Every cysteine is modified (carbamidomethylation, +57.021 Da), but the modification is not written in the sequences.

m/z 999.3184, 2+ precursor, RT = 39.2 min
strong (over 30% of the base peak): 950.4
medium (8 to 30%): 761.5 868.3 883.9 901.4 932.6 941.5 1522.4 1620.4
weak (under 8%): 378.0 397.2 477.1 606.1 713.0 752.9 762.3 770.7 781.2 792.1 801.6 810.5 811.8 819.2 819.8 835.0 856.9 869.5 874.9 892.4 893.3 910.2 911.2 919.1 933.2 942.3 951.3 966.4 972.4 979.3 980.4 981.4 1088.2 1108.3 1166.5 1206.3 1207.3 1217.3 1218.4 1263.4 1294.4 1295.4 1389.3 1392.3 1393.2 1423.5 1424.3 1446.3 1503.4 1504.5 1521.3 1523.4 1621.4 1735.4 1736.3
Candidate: RGGGS[Phospho]GGGDES[Phospho]EGEEVDED (99%)
Mods: phosphorylation on S5 and phosphorylation on S11; Monoisotopic mass: 1996.6208 Da; Mass error: +0.7 ppm; Bonds covered: 9 of 18; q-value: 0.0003; Residues the ladder does not order: R1-D9, S11-E12
Marked peaks:
| m/z | ion |
|---|---|
| 378.0 | y3 |
| 397.2 | b5-H3PO4 |
| 606.1 | y5 |
| 761.5 | b16-H3PO4++ or b15++ |
| 781.2 | b9 |
| 792.1 | y7 |
| 819.2 | b17-H3PO4++ |
| 868.3 | b17++ |
| 883.9 | b18-H3PO4++ |
| 910.2 | b10 |
| 911.2 | b10 isotope |
| 932.6 | b18++ |
| 950.4 | precursor-H3PO4++ |
| 979.3 | b11-H3PO4 |
| 1088.2 | y9 |
| 1108.3 | b12-H3PO4 |
| 1206.3 | b12 |
| 1207.3 | b12 isotope |
| 1263.4 | b13 |
| 1294.4 | b14-H3PO4 |
| 1295.4 | b14-H3PO4 isotope |
| 1392.3 | b14 |
| 1393.2 | b14 isotope |
| 1423.5 | b15-H3PO4 |
| 1521.3 | b15 |
| 1522.4 | b16-H3PO4 |
| 1523.4 | b16-H3PO4 isotope |
| 1620.4 | b16 |
| 1621.4 | b16 isotope |

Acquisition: The analysed material came from Mus musculus. Conditions of this sample: material: hippocampus; time: 9 months of age; extract: TiO2-enriched phosphopeptides. Peptides were produced with trypsin as the protease. Data were collected with CID fragmentation on LTQ Orbitrap Elite. Fragment masses are of low resolution, good to about 0.5 m/z.